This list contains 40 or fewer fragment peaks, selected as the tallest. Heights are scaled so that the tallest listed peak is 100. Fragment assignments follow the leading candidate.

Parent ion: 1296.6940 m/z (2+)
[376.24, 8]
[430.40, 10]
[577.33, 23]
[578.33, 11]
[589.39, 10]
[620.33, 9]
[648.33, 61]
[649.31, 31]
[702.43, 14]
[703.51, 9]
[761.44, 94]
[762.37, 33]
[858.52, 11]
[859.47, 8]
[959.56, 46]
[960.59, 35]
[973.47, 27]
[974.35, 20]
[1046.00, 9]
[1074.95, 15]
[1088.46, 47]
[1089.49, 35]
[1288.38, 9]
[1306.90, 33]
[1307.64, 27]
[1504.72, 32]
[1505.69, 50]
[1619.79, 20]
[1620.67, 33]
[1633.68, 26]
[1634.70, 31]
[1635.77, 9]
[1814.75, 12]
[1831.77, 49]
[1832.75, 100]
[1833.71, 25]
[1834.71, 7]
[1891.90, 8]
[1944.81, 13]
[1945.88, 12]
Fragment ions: y1 (376.24), b2 (430.40), b3 (577.33), b3+i (578.33), y3 (589.39), a4 (620.33), b4 (648.33), b4+i (649.31), y4 (702.43), b5 (761.44), b5+i (762.37), y6 or b6 (858.52), y7 (959.56), y7+i (960.59), b7 (973.47), b7+i (974.35), b8 (1088.46), b8+i (1089.49), y12 (1504.72), y13 (1619.79), b13 (1633.68), b13+i (1634.70), y15-NH3 (1814.75), y15 (1831.77), y16 (1944.81), y16+i (1945.88)
Putative peptide: (tmt)-VTFALPDDAETEDTGVLNVK(tmt)
Conf.: 0.99
Other contenders: none
Modified residues: a TMT 6/10/11-plex tag on the N-terminus and a TMT 6/10/11-plex tag on K20; Chemical formula: C109[13C]8H188N24[15N]2O39; Mass error: -0.1 ppm; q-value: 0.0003; Source protein: U3 small nucleolar ribonucleoprotein protein MPP10 (MPHOSPH10, O00566); Location: 331-350; Protein's organism: Homo sapiens; Precursor neutral mass: 2591.373 Da

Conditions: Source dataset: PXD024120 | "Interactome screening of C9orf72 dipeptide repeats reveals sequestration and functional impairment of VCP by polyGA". The material is from Homo sapiens. Experimental condition: strain: HEK293T; material: cells; extract: streptavidin pull-down of biotinylated proteins; mixed conditions: BioID2 alone, BioID2-polyGP, -polyGA, -polyPA, -polyGR, -polyPR, pools. Proteolysis was carried out with trypsin. The fragmentation method was CID, and the measurements were made on Orbitrap Fusion Lumos. Fragments were measured at unit resolution, so match them within 0.5 m/z.